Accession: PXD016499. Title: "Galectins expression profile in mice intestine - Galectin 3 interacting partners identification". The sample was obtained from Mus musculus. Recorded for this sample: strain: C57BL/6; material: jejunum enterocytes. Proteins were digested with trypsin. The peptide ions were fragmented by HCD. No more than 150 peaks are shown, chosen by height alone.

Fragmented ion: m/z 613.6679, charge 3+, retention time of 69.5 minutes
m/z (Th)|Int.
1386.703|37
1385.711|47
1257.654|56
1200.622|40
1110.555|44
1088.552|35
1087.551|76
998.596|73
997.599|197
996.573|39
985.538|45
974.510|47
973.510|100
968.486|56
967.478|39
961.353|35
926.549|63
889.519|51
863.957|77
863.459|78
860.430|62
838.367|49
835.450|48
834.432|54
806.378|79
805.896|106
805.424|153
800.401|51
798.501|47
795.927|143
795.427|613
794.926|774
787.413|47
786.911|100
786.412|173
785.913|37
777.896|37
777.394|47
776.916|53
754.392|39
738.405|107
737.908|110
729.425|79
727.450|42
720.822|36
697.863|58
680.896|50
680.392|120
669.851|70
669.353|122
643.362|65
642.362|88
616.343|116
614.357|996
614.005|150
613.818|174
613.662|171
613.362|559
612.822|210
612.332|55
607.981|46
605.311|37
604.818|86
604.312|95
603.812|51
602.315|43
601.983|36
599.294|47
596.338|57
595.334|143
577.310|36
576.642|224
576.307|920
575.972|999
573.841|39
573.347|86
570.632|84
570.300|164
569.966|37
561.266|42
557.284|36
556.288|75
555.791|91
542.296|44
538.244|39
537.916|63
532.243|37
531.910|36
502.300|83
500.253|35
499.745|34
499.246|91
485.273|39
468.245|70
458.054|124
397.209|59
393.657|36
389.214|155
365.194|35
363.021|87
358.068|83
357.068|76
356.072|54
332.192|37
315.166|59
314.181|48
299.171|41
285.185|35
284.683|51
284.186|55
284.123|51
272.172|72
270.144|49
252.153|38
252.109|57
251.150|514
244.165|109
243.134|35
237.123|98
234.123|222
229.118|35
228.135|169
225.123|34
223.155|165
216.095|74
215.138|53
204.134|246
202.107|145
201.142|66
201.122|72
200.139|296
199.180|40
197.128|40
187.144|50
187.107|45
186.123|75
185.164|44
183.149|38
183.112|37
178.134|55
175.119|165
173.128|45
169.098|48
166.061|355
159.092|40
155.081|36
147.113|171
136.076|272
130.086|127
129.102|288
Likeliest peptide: IHNDVDRFLINLGQGK 99%
Modifications: none
Precursor mass error: +1.1 ppm
Bond coverage: 13 of 15
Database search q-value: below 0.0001
Organism: Mus musculus
Measured neutral mass: 1837.982 Da
Fragment ions: 575.97 is y15^3, 576.31 is y15^3+i, 794.93 is y14^2, 795.43 is y14^2+i, 251.15 is b2, 129.10 is y1-H2O, 204.13 is y2, 576.64 is y15^3+2i, 786.41 is y14-NH3^2, 147.11 is y1, 223.16 is a2, 389.21 is y4, 795.93 is y14^2+2i, 130.09 is y1-NH3, 669.35 is b11^2, 680.39 is y12^2, 616.34 is y6, 737.91 is y13^2, 738.41 is y13^2+i, 786.91 is y14-NH3^2+i, 499.25 is b8^2, 555.79 is b9^2, 573.35 is y10^2, 502.30 is y5, 729.43 is y7, 863.46 is y15^2, 863.96 is y15^2+i, 556.29 is b9^2+i, 186.12 is y2-H2O, 669.85 is b11^2+i, 315.17 is y3-NH3, 603.81 is b10-NH3^2, 680.90 is y12^2+i, 314.18 is y3-H2O, 787.41 is y14-NH3^2+2i, 187.11 is y2-NH3, 299.17 is int(LGQ), 485.27 is y5-NH3, 252.15 is b2+i, 785.91 is y14-H2O^2, 332.19 is y3, 365.19 is b3, 499.75 is b8^2+i